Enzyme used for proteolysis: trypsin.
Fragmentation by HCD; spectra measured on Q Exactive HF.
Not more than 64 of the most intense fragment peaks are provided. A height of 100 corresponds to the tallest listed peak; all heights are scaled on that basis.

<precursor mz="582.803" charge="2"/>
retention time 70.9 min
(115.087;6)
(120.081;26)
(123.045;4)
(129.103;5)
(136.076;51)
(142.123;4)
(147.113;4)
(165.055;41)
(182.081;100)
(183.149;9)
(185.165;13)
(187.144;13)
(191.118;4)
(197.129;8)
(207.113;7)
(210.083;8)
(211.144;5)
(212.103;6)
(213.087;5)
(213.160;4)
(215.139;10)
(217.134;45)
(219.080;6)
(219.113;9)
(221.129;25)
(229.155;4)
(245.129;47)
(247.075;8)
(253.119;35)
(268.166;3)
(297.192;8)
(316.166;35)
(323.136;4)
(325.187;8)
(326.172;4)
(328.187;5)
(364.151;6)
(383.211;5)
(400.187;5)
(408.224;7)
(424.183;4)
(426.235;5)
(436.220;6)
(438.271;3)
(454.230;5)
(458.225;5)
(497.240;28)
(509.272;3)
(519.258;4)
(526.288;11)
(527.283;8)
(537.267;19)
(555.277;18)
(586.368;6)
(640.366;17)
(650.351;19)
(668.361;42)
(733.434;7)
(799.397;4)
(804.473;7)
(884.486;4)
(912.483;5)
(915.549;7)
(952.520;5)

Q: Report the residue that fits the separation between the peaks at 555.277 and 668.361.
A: The gap equals 113.084 and corresponds to leucine or isoleucine (L/I), which has a residue mass of 113.084.

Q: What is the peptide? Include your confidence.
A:
1. ITEGGPLPFAY (0.99)

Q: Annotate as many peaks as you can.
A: 120.081 -> immonium F; 136.076 -> immonium Y; 182.081 -> y1; 183.149 -> internal PL-CO; 187.144 -> a2; 191.118 -> internal FA-CO; 197.129 -> b2-H2O; 211.144 -> internal PL; 212.103 -> internal GGP; 215.139 -> b2; 217.134 -> internal PF-CO; 219.113 -> internal FA; 245.129 -> internal PF; 253.119 -> y2; 268.166 -> internal GPL; 316.166 -> internal PFA; 325.187 -> internal GGPL; 326.172 -> b3-H2O; 400.187 -> y3; 458.225 -> b5; 497.240 -> y4; 527.283 -> a6; 537.267 -> b6-H2O; 555.277 -> b6; 640.366 -> a7; 650.351 -> b7-H2O; 668.361 -> b7; 884.486 -> a9; 912.483 -> b9

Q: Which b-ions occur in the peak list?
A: b2, b5, b6, b7 and b9.